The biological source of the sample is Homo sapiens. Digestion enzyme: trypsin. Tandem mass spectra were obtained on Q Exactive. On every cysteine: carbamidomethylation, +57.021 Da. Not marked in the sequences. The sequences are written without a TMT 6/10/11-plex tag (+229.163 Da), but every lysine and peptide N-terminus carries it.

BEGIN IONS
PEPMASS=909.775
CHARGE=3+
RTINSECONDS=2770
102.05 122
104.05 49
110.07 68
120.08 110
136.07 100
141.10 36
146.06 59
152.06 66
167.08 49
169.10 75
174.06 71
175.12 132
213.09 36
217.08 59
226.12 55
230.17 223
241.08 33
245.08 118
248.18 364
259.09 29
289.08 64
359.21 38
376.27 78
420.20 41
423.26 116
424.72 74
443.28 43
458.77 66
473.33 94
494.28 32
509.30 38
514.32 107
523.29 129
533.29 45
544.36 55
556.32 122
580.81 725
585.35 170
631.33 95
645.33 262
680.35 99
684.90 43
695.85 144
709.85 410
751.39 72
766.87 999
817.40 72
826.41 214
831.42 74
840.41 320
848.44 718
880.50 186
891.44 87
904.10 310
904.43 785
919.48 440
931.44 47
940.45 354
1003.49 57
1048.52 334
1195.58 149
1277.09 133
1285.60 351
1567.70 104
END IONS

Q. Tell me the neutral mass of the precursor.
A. Neutral mass: 2726.303 Da; formula: (m/z − 1.00728) × 3.

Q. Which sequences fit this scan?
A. EKEAEDEENFEAPAFLNMR [fairly high]

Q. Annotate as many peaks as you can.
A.
  102.05 imm(E)
  104.05 imm(M)
  120.08 imm(F)
  141.10 int. AP-CO
  169.10 int. AP
  175.12 y1
  217.08 int. ED-CO
  230.17 cleaved tag
  241.08 int. EE-H2O
  245.08 int. ED
  259.09 int. EE
  359.21 b1
  420.20 y3
  423.26 b3++
  424.72 y7++
  458.77 b4++
  523.29 b5++
  533.29 y4
  580.81 b6++
  645.33 b7++
  680.35 y5
  709.85 b8++
  751.39 y6
  766.87 b9++
  831.42 y7-NH3
  840.41 b10++
  848.44 y7
  904.10 parent-NH3+++
  919.48 y8
  931.44 b12-H2O++
  940.45 b12++
  1048.52 y9
  1195.58 y10
  1277.09 b18++
  1567.70 y13